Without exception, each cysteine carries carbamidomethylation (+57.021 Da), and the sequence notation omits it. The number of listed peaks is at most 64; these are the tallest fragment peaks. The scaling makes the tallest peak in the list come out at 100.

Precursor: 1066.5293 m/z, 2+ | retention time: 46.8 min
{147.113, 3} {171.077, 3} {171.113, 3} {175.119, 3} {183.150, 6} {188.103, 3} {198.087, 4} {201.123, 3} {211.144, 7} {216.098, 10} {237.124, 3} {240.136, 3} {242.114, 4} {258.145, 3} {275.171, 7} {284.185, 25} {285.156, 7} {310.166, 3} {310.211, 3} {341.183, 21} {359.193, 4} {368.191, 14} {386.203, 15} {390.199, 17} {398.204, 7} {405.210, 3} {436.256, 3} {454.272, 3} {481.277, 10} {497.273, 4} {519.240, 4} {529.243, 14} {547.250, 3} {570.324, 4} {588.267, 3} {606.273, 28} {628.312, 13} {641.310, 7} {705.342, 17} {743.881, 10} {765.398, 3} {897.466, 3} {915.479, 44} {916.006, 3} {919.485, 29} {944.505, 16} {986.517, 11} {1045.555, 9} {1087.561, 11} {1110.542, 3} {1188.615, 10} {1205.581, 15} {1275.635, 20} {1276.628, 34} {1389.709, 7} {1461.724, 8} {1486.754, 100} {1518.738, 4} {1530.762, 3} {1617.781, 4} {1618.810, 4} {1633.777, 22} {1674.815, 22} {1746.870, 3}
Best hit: GLNTLDGWSTTAPIVSEN(+0.98)GAK
Probability correct: 99%
Modifications: deamidation on N18
Formula: C92H146N24O34
Share of listed intensity explained: 40%
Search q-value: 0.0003
Taxon: Myxococcus xanthus
Stretches of unproven order: G1-L2, P13-I14, G19-A20
Fragment annotation: 147.113 [y1], 171.113 [b2], 201.123 [y2-NH3], 258.145 [y3-NH3], 275.171 [y3], 285.156 [b3], 310.211 [PIV internal], 368.191 [b4-H2O], 386.203 [b4], 390.199 [y4], 481.277 [b5-H2O], 519.240 [y5], 588.267 [y6-H2O], 606.273 [y6], 641.310 [PIVSEN(+0.98) internal], 705.342 [y7], 897.466 [y9-H2O], 915.479 [y9], 986.517 [y10], 1087.561 [y11], 1188.615 [y12], 1275.635 [y13], 1461.724 [y14], 1518.738 [y15], 1633.777 [y16], 1746.870 [y17]

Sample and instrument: Source species: Myxococcus xanthus DK 1622. Conditions of this sample: strain: DK1622 derivative. The proteins had been digested by trypsin. Acquisition instrument: Q Exactive.